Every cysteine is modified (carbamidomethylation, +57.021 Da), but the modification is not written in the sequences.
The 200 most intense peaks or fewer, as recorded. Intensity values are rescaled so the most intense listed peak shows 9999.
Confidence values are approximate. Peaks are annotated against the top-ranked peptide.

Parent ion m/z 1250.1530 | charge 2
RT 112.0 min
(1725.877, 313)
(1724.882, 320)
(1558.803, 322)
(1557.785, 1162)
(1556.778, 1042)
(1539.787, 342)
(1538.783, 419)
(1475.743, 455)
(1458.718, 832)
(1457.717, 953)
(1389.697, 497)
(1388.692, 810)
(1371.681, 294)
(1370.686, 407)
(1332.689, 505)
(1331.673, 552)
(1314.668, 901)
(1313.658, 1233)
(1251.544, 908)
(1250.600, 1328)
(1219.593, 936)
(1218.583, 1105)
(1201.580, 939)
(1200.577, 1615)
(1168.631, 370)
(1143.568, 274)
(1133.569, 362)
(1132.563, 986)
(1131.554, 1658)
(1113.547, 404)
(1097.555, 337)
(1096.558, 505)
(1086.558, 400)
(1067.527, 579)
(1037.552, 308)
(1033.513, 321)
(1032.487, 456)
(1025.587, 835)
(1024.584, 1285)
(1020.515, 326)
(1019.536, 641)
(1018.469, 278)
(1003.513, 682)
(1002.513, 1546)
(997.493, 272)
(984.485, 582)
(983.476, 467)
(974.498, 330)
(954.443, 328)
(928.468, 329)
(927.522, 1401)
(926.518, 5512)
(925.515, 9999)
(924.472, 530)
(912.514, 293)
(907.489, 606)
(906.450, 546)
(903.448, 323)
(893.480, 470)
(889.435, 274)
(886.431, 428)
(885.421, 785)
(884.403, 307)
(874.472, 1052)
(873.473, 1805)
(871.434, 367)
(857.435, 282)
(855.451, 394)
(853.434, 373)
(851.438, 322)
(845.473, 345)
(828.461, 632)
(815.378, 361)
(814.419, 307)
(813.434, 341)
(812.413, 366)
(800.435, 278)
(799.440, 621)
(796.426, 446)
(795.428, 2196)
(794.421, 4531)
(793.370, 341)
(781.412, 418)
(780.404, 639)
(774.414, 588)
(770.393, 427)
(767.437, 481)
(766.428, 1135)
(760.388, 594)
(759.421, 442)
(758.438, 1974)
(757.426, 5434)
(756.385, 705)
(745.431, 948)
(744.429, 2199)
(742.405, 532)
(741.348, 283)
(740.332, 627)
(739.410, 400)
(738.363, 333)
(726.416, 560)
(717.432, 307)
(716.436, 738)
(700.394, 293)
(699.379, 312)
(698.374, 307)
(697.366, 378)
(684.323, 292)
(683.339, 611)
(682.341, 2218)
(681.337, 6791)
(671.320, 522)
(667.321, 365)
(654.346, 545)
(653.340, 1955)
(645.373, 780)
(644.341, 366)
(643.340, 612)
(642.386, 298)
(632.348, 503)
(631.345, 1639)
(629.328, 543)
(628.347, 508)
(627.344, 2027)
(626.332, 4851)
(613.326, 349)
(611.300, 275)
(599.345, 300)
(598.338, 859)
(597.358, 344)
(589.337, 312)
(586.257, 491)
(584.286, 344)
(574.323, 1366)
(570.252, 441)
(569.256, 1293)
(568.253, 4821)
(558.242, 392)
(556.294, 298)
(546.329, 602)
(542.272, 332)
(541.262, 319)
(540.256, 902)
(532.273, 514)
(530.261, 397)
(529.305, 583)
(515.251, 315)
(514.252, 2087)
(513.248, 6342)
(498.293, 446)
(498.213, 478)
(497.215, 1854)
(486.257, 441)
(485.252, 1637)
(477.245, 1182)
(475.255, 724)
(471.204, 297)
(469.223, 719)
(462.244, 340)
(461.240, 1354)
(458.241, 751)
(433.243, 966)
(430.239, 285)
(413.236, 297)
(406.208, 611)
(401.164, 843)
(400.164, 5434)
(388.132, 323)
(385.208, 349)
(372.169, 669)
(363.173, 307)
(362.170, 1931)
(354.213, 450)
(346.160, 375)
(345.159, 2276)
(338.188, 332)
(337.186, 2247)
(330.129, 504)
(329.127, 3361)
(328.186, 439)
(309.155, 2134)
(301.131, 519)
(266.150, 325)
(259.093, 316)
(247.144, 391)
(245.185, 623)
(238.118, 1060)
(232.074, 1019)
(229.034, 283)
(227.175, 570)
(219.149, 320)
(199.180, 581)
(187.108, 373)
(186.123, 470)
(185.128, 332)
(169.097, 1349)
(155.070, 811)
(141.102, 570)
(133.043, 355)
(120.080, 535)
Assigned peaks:
  245.19 y2
  589.34 y5
  757.43 y7
  828.46 y8
  925.52 y9
  1024.58 y10
  1168.63 y12
  247.14 b2
  362.17 b3
  461.24 b4
  574.32 b5
  631.35 b6
  744.43 b7
  873.47 b8
  1002.51 b9
  1131.55 b10
  1218.58 b11
  1331.67 b12
  1388.69 b13
  227.18 y2-18
  726.42 b7-18
  1113.55 b10-18
  1200.58 b11-18
  1313.66 b12-18
  1370.69 b13-18
  1457.72 b14-18
  1556.78 b15-18
  1724.88 b17-18
  219.15 a2
  433.24 a4
  546.33 a5
  716.44 a7
  845.47 a8
  266.15 int PAP
  328.19 int DVL
  329.13 int PAC
  337.19 int PAPA
  345.16 int CAL
  385.21 int DVLG
  388.13 int EEE
  400.16 int APAC
  413.24 int LGLE
  458.24 int CALL
  497.22 int PAPAC
  513.25 int PACAL
  568.25 int PAPACA
  626.33 int PACALL
  120.08 imm(F)
  133.04 imm(C(cam))
  330.13 int PAC iso1
  338.19 int PAPA iso1
  346.16 int CAL iso1
  363.17 b3 iso1
  401.16 int APAC iso1
  462.24 b4 iso1
  514.25 int PACAL iso1
  515.25 int PACAL iso2
  569.26 int PAPACA iso1
  632.35 b6 iso1
  745.43 b7 iso1
  874.47 b8 iso1
  926.52 y9 iso1
  927.52 y9 iso2
  1003.51 b9 iso1
  1025.59 y10 iso1
  1132.56 b10 iso1
  1133.57 b10 iso2
  1201.58 b11-18 iso1
  1219.59 b11 iso1
  1314.67 b12-18 iso1
  1371.68 b13-18 iso1
  1389.70 b13 iso1
  1458.72 b14-18 iso1
  1557.79 b15-18 iso1
  1725.88 b17-18 iso1
Proposed sequence: FVDVLGLEEESLGSVPAPACALLL - 0.99
Modifications: only the fixed ones | Intensity explained: 56% | Bonds covered: 18 of 23 | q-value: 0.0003 | Source protein: Ubiquitin carboxyl-terminal hydrolase isozyme L1 (UCHL1, P09936) | Position in protein: 28-51 | Protein's organism: Homo sapiens | Precursor neutral mass: 2498.291 Da

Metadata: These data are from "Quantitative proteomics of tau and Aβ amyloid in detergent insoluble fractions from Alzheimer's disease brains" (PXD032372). The biological source of the sample is Homo sapiens. Sample conditions: material: frontal cortex; clinical group: Alzheimer's disease. Proteolysis: trypsin. Setup: Orbitrap Eclipse, HCD.